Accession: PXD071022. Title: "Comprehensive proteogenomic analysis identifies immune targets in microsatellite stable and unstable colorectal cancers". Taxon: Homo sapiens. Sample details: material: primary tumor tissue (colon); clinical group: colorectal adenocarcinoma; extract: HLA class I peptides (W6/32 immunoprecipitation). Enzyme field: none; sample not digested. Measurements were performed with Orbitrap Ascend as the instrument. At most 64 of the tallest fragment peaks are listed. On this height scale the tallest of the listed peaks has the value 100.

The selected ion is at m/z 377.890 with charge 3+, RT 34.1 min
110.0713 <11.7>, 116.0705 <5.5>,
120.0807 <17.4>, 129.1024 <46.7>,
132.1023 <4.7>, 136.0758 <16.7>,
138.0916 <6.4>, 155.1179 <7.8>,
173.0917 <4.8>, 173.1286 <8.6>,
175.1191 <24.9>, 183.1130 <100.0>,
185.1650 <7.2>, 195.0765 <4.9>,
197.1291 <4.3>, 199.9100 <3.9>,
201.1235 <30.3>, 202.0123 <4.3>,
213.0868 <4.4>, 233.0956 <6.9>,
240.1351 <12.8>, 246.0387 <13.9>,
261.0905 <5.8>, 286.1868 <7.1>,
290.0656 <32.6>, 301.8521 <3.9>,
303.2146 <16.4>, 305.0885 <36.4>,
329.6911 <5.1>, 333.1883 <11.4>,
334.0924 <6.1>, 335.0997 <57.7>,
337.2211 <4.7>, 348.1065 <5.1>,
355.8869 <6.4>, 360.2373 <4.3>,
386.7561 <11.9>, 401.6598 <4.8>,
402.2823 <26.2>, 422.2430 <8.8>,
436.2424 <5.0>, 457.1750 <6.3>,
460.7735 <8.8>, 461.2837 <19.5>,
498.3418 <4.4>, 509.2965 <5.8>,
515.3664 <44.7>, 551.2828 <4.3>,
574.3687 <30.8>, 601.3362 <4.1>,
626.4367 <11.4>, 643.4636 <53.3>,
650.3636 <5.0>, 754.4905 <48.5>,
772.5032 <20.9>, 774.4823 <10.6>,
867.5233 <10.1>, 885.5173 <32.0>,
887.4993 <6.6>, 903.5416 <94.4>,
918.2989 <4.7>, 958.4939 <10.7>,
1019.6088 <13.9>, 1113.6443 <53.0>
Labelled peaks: 903.5416 is y7, 643.4636 is y5, 754.4905 is y6-H2O, 515.3664 is y4, 201.1235 is a2, 402.2823 is y3, 175.1191 is y1, 772.5032 is y6, 303.2146 is y2, 386.7561 is y6++, 626.4367 is y5-NH3, 286.1868 is y2-NH3, 498.3418 is y4-NH3, 301.8521 is y7+++
Sequence: EVMEKLVKR
Confidence: very high
Modifications: none | Chemical formula: C49H90N14O14S | Calculated monoisotopic mass: 1130.6482 Da | Bond coverage: 7 of 8 | Species: Homo sapiens | Measured neutral mass: 1130.648 Da | Order taken from the database: E1-V2
Looks chimeric with: EVETVIKTGR (3+, m/z 377.88): 333.1883 is y3, 461.2837 is y4, 574.3687 is y5, 774.4823 is y7